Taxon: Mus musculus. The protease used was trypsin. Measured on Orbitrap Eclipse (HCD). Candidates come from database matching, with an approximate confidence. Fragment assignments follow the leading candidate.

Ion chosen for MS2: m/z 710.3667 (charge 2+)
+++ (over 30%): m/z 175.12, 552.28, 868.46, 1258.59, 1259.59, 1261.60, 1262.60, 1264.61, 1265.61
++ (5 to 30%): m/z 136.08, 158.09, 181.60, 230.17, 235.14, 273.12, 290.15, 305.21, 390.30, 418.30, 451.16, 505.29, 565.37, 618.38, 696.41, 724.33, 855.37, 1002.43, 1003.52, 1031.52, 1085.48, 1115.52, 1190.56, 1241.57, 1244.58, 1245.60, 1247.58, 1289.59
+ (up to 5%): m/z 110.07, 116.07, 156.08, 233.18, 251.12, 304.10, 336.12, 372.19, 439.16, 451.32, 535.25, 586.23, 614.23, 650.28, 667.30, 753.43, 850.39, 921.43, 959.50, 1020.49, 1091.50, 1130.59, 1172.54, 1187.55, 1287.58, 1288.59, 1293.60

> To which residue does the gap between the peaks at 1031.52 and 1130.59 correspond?
The peaks are 99.07 apart, matching valine (V) with residue mass 99.07.

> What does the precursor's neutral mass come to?
1418.719 Da. Working: subtract the proton mass 1.00728 from the m/z, then multiply by 2.

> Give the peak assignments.
175.12 y1+
290.15 y2+
552.28 y4+
667.30 y5+
724.33 y6+
855.37 y7+
1002.43 y8+
418.30 b1+
565.37 b2+
696.41 b3+
753.43 b4+
868.46 b5+
1031.52 b6+
1130.59 b7+
158.09 y1-NH3+
273.12 y2-NH3+
372.19 y3-NH3+
535.25 y4-NH3+
650.28 y5-NH3+
390.30 a1+
1003.52 a6+
304.10 int(MGD)
336.12 int(GDY)
451.16 int(FMGD)
136.08 immonium Y
305.21 tag ion

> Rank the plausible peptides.
(tmtpro)-LFMGDYVDR (99%)

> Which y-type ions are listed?
y1, y2, y4, y5, y6, y7 and y8.